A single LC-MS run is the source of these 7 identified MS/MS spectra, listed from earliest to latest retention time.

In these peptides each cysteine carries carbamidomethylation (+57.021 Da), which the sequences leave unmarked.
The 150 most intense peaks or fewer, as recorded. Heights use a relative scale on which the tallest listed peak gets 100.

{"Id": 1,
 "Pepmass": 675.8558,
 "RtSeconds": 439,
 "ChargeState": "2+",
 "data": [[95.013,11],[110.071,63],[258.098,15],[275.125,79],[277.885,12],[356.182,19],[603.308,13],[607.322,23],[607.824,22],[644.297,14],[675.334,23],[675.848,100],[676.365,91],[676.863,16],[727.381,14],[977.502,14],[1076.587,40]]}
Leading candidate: HHVLHHQTVDK (0.90)
Elemental formula: C59H91N21O16
Share of listed intensity explained: 48%
Bond coverage: 4 of 10
Fragment matches: 727.381 is y6, 977.502 is y8, 1076.587 is y9, 607.322 is y10++, 275.125 is b2, 356.182 is b3-H2O, 110.071 is immonium H, 607.824 is y10++ isotope

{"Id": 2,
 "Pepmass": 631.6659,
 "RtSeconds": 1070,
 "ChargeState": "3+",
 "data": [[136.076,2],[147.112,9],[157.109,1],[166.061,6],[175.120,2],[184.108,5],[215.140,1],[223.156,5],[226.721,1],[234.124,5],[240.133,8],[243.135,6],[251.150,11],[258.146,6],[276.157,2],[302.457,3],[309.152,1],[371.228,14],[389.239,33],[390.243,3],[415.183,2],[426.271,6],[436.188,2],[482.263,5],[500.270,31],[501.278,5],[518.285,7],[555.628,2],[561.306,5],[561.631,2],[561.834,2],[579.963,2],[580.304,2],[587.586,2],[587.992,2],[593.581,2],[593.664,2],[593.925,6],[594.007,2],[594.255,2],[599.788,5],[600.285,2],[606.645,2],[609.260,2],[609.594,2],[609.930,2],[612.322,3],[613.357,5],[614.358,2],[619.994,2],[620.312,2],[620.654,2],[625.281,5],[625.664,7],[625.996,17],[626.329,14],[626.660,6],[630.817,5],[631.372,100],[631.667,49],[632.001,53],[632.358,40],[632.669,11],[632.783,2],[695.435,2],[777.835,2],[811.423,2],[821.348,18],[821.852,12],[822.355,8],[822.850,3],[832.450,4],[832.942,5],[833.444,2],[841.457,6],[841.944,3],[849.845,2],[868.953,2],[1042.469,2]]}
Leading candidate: NPPPSYDRDRPIGRPR (0.90)
Elemental formula: C81H129N29O24
Share of listed intensity explained: 32%
Bond coverage: 7 of 15
Taxon: Nasonia vitripennis
Fragment matches: 175.120 is y1, 695.435 is y6, 426.271 is y7++, 561.834 is y9++, 841.457 is y14++, 561.306 is y14+++, 309.152 is b3, 1042.469 is b9, 599.788 is b10++, 811.423 is b14++, 157.109 is y1-H2O, 832.450 is y14-H2O++, 832.942 is y14-NH3++, 184.108 is a2, 625.664 is precursor-H2O+++, 625.996 is precursor-NH3+++, 631.667 is precursor+++, 136.076 is immonium Y, 600.285 is b10++ isotope, 626.329 is precursor-NH3+++ isotope, 626.660 is precursor-NH3+++ 2nd isotope, 632.001 is precursor+++ isotope, 833.444 is y14-NH3++ isotope

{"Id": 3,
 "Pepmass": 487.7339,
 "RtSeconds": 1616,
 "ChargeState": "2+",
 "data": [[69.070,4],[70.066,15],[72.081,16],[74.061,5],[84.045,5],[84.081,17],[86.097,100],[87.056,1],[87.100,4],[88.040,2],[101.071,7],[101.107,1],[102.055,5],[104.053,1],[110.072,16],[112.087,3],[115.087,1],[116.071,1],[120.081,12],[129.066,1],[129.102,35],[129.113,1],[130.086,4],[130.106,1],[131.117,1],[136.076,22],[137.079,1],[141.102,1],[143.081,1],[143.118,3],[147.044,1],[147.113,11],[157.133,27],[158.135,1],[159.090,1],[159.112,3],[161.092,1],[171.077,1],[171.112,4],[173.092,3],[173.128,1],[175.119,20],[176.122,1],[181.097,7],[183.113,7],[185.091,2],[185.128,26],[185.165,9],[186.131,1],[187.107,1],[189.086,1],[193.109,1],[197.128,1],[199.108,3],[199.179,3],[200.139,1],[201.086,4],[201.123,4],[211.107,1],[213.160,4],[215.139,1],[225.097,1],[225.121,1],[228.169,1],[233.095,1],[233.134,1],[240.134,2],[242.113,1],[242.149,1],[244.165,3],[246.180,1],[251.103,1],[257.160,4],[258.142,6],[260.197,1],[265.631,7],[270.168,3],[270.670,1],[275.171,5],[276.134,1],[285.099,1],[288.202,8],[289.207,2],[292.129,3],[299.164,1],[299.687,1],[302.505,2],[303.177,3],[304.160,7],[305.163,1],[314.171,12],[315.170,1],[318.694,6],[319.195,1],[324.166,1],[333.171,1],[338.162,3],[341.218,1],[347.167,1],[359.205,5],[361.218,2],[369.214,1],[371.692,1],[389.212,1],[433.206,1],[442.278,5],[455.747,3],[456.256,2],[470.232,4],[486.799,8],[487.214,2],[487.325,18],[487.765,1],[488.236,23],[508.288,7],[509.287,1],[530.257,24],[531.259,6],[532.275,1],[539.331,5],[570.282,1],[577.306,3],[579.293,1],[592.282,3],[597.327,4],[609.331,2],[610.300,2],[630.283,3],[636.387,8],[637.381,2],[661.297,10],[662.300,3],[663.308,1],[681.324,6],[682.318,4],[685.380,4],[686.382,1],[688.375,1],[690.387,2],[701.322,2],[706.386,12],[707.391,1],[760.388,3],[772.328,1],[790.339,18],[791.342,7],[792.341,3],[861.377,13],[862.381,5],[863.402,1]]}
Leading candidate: IAEMPEER (0.99)
Elemental formula: C40H67N11O15S
Share of listed intensity explained: 43%
Bond coverage: 7 of 7
Taxon: Nasonia vitripennis
Fragment matches: 175.119 is y1, 304.160 is y2, 433.206 is y3, 530.257 is y4, 265.631 is y4++, 661.297 is y5, 790.339 is y6, 861.377 is y7, 185.128 is b2, 314.171 is b3, 772.328 is y6-H2O, 157.133 is a2, 173.092 is int. AE-CO, 201.086 is int. AE, 70.066 is immonium P, 84.045 is immonium E-H2O, 86.097 is immonium L/I, 102.055 is immonium E, 104.053 is immonium M, 112.087 is immonium R-NH3, 129.113 is immonium R, 87.100 is immonium L/I isotope, 158.135 is a2 isotope, 176.122 is y1 isotope, 186.131 is b2 isotope, 305.163 is y2 isotope, 531.259 is y4 isotope, 662.300 is y5 isotope, 663.308 is y5 2nd isotope, 791.342 is y6 isotope, 792.341 is y6 2nd isotope, 862.381 is y7 isotope

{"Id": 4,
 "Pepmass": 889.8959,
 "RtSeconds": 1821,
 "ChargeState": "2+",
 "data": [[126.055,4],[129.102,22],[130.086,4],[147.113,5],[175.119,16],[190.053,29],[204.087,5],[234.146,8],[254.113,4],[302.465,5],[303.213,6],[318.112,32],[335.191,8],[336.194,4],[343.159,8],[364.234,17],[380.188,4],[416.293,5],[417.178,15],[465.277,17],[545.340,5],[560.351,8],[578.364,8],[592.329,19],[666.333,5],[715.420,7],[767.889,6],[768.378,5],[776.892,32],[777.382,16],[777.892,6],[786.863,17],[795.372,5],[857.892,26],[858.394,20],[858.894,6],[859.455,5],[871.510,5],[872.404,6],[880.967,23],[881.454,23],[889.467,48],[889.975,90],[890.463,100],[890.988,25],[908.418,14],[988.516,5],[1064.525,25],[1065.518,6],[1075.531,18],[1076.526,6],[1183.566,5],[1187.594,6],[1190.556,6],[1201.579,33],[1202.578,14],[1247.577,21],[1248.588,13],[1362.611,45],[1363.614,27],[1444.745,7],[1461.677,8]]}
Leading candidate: (ac)-M(ox)QVDGDSENAEEIKR (0.99)
Elemental formula: C70H115N21O31S
Share of listed intensity explained: 35%
Bond coverage: 12 of 14
Taxon: Nasonia vitripennis
Fragment matches: 175.119 is y1, 303.213 is y2, 416.293 is y3, 545.340 is y4, 859.455 is y7, 988.516 is y8, 1075.531 is y9, 1190.556 is y10, 1247.577 is y11, 1362.611 is y12, 1461.677 is y13, 795.372 is y14++, 190.053 is b1, 318.112 is b2, 417.178 is b3, 786.863 is y14-NH3++, 254.113 is b2-CH4SO, 857.892 is precursor-CH4SO++, 343.159 is int. QVD, 858.394 is precursor-CH4SO++ isotope, 858.894 is precursor-CH4SO++ 2nd isotope, 1076.526 is y9 isotope, 1248.588 is y11 isotope, 1363.614 is y12 isotope
Likely co-fragmented peptide: LLHTLHGVNSDSGLTSK, 2+, precursor 889.97. Ions: 147.113 is y1, 234.146 is y2, 335.191 is y3, 364.234 is b3, 465.277 is b4, 578.364 is b5, 592.329 is y6, 715.420 is b6, 871.510 is b8, 1064.525 is y11, 1201.579 is y12, 1444.745 is b14

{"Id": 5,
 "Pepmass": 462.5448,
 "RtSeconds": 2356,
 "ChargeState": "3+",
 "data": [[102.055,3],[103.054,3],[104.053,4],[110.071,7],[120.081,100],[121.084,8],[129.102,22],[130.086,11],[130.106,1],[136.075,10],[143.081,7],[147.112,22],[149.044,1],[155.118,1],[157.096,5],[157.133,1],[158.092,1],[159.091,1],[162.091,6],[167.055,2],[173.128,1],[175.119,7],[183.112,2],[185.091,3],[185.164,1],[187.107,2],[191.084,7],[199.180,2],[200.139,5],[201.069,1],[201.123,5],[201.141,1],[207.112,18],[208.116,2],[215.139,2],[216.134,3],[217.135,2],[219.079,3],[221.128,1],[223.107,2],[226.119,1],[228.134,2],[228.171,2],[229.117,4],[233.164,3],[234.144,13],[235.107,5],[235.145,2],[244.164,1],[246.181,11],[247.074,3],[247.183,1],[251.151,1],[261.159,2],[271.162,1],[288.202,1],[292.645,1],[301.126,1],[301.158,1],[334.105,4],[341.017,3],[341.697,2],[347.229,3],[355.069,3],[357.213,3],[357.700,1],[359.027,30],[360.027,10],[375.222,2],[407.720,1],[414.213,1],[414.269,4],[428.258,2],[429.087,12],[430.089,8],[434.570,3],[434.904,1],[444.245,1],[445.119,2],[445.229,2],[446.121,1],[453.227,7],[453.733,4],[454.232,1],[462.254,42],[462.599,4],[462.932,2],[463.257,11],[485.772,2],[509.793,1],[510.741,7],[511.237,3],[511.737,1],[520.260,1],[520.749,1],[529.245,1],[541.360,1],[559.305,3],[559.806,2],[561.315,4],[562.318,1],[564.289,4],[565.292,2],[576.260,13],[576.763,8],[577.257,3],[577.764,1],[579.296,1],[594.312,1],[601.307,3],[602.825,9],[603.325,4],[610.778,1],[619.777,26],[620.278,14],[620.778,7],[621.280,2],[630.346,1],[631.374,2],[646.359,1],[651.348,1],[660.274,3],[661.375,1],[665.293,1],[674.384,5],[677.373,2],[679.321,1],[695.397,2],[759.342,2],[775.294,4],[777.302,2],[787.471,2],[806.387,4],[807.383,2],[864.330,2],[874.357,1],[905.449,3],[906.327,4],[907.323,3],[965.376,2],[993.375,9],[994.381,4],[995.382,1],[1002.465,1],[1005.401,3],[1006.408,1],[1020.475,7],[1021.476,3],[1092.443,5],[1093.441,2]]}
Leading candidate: FSMDVCRDEVK (0.99)
Elemental formula: C57H92N16O20S2
Share of listed intensity explained: 49%
Bond coverage: 8 of 10
Taxon: Nasonia vitripennis
Fragment matches: 147.112 is y1, 246.181 is y2, 375.222 is y3, 806.387 is y6, 905.449 is y7, 453.227 is y7++, 1020.475 is y8, 510.741 is y8++, 576.260 is y9++, 619.777 is y10++, 235.107 is b2, 129.102 is y1-H2O, 130.086 is y1-NH3, 228.171 is y2-H2O, 357.213 is y3-H2O, 1002.465 is y8-H2O, 610.778 is y10-H2O++, 207.112 is a2, 191.084 is int. SM-CO, 201.069 is int. SM-H2O, 201.123 is int. EV-CO, 219.079 is int. SM, 229.117 is int. EV, 247.074 is int. MD, 334.105 is int. SMD, 102.055 is immonium E, 104.053 is immonium M, 120.081 is immonium F, 121.084 is immonium F isotope, 130.106 is y1-H2O isotope, 208.116 is a2 isotope, 247.183 is y2 isotope, 453.733 is y7++ isotope, 454.232 is y7++ 2nd isotope, 576.763 is y9++ isotope, 620.278 is y10++ isotope, 620.778 is y10++ 2nd isotope, 621.280 is y10++ 3rd isotope, 807.383 is y6 isotope, 1021.476 is y8 isotope

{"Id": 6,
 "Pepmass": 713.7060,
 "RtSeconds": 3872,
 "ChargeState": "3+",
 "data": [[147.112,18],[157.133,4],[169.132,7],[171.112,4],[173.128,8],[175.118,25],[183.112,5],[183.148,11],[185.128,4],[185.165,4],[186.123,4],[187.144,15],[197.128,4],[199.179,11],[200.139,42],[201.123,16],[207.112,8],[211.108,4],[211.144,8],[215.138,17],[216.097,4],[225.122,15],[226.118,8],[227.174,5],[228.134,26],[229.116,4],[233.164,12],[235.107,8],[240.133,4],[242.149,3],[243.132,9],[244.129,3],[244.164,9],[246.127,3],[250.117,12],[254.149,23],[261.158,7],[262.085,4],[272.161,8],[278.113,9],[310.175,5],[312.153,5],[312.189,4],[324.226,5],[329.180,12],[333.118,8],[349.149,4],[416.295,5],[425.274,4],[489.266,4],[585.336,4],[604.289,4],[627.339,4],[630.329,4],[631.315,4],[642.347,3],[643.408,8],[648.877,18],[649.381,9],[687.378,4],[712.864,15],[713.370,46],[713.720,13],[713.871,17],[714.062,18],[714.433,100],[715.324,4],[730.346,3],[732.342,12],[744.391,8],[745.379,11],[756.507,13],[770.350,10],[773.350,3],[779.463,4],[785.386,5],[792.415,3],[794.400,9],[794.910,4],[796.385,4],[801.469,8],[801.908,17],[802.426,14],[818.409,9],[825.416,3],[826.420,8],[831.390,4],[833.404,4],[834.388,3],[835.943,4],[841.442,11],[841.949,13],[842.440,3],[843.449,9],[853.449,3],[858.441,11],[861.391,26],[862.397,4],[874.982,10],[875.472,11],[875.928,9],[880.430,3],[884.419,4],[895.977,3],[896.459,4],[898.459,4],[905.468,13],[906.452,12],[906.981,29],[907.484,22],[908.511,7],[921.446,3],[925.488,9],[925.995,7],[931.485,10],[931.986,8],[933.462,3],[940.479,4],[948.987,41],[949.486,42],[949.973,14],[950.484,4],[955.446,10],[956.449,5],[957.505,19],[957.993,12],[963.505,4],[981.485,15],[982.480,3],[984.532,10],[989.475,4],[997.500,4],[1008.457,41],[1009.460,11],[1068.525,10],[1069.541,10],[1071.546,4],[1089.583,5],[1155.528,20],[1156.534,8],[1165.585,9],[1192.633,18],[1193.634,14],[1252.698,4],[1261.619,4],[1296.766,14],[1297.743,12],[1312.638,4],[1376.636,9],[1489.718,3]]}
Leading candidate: (ac)-SISQDRPELYEEVKLYK (0.99)
Elemental formula: C96H151N23O32
Share of listed intensity explained: 16%
Bond coverage: 9 of 16
Taxon: Nasonia vitripennis
Fragment matches: 147.112 is y1, 310.175 is y2, 779.463 is y6, 908.511 is y7, 841.442 is y13++, 905.468 is y14++, 948.987 is y15++, 243.132 is b2, 955.446 is b8, 1068.525 is b9, 896.459 is y14-H2O++, 940.479 is y15-NH3++, 225.122 is b2-H2O, 312.153 is b3-H2O, 906.452 is b15-H2O++, 215.138 is a2, 841.949 is y13++ isotope, 949.486 is y15++ isotope, 956.449 is b8 isotope
Likely co-fragmented peptide: GTLFFEQDGDAVK, 2+, precursor 713.84. Ions: 272.161 is b3, 489.266 is y5, 604.289 is y6, 861.391 is y8, 1008.457 is y9, 1155.528 is y10

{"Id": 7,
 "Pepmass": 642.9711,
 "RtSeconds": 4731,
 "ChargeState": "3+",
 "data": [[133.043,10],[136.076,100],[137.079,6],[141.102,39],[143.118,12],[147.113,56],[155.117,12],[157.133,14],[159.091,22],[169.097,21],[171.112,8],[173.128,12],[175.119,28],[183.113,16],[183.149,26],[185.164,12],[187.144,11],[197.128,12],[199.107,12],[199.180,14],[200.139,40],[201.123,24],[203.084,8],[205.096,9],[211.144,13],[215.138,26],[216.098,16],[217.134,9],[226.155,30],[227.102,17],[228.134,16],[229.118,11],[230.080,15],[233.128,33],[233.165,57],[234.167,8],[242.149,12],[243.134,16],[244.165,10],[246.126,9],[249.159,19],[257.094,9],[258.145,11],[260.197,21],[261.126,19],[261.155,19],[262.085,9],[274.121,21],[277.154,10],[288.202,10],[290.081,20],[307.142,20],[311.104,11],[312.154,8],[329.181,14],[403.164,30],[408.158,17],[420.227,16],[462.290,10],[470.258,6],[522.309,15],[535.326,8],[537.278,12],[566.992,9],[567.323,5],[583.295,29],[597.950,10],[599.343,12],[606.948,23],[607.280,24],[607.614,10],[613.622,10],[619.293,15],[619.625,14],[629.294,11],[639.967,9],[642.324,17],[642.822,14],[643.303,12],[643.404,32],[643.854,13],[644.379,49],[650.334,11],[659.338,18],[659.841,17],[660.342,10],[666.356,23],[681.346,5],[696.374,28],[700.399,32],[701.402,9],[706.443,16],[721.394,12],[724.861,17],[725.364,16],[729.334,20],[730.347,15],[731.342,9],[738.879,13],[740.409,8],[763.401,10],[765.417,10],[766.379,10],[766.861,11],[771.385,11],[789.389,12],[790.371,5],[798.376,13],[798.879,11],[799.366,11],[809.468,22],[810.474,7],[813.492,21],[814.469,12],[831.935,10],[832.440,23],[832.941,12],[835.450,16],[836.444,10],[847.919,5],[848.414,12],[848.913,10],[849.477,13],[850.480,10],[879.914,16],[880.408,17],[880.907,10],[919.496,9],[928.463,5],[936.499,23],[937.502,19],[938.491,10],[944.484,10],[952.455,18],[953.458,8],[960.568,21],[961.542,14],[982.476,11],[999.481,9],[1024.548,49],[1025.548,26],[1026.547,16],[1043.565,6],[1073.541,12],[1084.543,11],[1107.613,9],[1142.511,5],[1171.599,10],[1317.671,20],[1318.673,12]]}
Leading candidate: APYM(ox)MPFHTNWFQIK (0.90); else APYMM(ox)PFHTNWFQIK (0.10)
The doubt is over which residue is modified.
Elemental formula: C92H127N21O21S2
Share of listed intensity explained: 25%
Bond coverage: 12 of 14
Taxon: Nasonia vitripennis
Fragment matches, taking the likeliest candidate: 147.113 is y1, 260.197 is y2, 535.326 is y4, 721.394 is y5, 835.450 is y6, 936.499 is y7, 1073.541 is y8, 537.278 is y8++, 1317.671 is y10, 659.338 is y10++, 724.861 is y11++, 798.376 is y12++, 879.914 is y13++, 619.293 is y14+++, 169.097 is b2, 650.334 is y10-H2O++, 766.379 is y12-CH4SO++, 1142.511 is b10-CH4SO, 141.102 is a2, 408.158 is int. PYM(ox), 136.076 is immonium Y, 159.091 is immonium W, 137.079 is immonium Y isotope, 619.625 is y14+++ isotope, 659.841 is y10++ isotope, 660.342 is y10++ 2nd isotope, 725.364 is y11++ isotope, 798.879 is y12++ isotope, 880.408 is y13++ isotope, 880.907 is y13++ 2nd isotope, 937.502 is y7 isotope, 1318.673 is y10 isotope

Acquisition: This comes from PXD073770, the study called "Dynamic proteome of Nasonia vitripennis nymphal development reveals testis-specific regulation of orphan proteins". Sample from Nasonia vitripennis. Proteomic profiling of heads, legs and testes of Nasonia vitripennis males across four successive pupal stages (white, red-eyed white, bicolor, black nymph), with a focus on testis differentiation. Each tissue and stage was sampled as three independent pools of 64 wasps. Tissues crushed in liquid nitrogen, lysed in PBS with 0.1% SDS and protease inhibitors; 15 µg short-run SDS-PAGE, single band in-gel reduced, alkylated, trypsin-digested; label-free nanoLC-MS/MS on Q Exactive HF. The protein sample was treated with trypsin for digestion. The peptides were measured on Q Exactive HF.